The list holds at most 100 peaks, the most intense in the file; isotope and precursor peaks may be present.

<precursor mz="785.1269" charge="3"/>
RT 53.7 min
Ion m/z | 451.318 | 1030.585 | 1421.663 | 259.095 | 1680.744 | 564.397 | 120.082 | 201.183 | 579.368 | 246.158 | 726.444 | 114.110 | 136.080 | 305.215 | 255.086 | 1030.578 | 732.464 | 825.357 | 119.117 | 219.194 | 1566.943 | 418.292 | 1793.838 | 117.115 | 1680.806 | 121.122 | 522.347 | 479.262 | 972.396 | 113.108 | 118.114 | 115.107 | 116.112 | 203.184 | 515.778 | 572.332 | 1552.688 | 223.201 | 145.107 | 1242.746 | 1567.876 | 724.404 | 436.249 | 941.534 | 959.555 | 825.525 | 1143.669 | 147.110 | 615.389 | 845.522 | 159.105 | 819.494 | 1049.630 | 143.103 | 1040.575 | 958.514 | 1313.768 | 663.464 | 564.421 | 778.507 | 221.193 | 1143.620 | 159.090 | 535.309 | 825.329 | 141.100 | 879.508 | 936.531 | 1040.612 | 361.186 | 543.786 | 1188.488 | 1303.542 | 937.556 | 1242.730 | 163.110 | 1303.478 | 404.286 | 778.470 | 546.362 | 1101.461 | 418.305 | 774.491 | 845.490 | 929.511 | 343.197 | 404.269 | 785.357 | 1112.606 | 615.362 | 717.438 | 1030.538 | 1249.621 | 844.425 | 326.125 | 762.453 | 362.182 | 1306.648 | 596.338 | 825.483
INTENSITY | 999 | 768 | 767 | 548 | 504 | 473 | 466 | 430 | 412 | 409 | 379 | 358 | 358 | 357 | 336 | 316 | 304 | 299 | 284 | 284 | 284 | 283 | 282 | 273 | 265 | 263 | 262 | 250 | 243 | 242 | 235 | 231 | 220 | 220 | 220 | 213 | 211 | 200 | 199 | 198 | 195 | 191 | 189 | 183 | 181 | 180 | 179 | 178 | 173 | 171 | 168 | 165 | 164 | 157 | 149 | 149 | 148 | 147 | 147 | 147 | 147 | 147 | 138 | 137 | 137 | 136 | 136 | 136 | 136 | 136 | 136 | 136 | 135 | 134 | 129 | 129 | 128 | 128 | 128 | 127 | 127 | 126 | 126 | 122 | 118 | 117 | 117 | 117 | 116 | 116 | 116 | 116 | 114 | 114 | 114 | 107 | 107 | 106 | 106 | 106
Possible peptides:
- [+304.2054]-VIEAGANALVAGSAVFGAK[+304.2054], probability 99%
Chemical formula: C92[13C]14H177N27[15N]2O30
Calculated monoisotopic mass: 2352.3627 Da
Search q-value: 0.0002
Residues whose order the peaks leave open: I2-A4, G5-A6, G12-A14
Peak annotations: 451.318 y1, 522.347 y2, 579.368 y3, 726.444 y4, 825.525 y5, 1040.612 y8, 404.286 b1, 717.438 b4, 845.490 b6, 959.555 b7, 1030.585 b8, 1143.669 b9, 1242.730 b10, 1313.768 b11, 879.508 y6-NH3, 941.534 b7-H2O, 305.215 intact tag, 113.108 reporter ion, 114.110 reporter ion, 115.107 reporter ion, 116.112 reporter ion, 117.115 reporter ion, 118.114 reporter ion, 119.117 reporter ion, 121.122 reporter ion

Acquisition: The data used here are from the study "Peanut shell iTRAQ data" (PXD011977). Taxonomy: Arachis hypogaea. Experimental condition: run type: fraction series; material: shell; extract: high-pH reversed-phase peptide fraction; itraq channels: mixed treatment conditions. Digestion: trypsin. Data were collected on TripleTOF 5600.